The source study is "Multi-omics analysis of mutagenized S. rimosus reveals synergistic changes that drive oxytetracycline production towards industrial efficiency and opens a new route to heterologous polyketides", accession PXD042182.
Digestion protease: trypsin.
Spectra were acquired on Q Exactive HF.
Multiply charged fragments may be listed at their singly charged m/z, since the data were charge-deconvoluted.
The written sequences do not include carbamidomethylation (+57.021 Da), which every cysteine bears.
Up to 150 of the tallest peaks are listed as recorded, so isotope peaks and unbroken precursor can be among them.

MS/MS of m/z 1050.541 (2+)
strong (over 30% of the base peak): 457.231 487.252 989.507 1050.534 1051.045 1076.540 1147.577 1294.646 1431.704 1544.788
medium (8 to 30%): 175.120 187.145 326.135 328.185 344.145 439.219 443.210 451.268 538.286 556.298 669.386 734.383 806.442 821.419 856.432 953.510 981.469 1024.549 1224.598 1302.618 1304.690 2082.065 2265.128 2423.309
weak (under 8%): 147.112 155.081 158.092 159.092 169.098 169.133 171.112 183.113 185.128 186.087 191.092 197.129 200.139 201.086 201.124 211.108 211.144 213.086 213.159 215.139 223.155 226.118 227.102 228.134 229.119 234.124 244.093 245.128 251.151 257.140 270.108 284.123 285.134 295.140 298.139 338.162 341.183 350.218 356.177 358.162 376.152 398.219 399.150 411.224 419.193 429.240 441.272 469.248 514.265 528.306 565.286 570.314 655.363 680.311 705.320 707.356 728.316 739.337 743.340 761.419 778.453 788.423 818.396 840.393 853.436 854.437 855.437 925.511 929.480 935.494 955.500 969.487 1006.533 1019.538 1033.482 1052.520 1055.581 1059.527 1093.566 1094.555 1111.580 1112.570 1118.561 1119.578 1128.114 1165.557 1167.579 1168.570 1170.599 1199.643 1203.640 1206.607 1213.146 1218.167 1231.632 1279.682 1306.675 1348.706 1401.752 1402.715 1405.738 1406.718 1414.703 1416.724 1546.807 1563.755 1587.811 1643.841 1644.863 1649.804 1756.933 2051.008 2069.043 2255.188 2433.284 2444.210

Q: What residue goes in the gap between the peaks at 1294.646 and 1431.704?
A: Difference 137.058, in line with histidine (H) (residue mass 137.059).

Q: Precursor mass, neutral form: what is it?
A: Evaluating 2 × (m/z − 1.00728) gives 2099.067 Da.

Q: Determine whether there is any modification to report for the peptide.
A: Negative.

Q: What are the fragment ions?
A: 175.120 (y1), 451.268 (y3), 734.383 (y6), 821.419 (y7), 989.507 (y9), 1076.540 (y10), 1147.577 (y11), 1294.646 (y12), 1431.704 (y13), 1544.788 (y14), 1756.933 (y16), 229.119 (b2), 344.145 (b3), 457.231 (b4), 556.298 (b5), 669.386 (b6), 806.442 (b7), 953.510 (b8), 1024.549 (b9), 1111.580 (b10), 1279.682 (b12), 158.092 (y1-NH3), 565.286 (y11-H2O 2+), 707.356 (y13-H2O 2+), 211.108 (b2-H2O), 326.135 (b3-H2O), 439.219 (b4-H2O), 538.286 (b5-H2O), 935.494 (b8-H2O), 1006.533 (b9-H2O), 1093.566 (b10-H2O), 201.124 (a2), 528.306 (a5), 778.453 (a7), 925.511 (a8), 169.098 (internal-PA), 213.159 (internal-LV), 223.155 (internal-LH-CO), 251.151 (internal-LH), 257.140 (internal-HF-CO), 284.123 (internal-PAD), 285.134 (internal-HF), 328.185 (internal-VDL), 350.218 (internal-VLH), 398.219 (internal-LHF), 441.272 (internal-DLVL)

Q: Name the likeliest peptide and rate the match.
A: EVDLVLHFASPASPADYLR (high, 99%)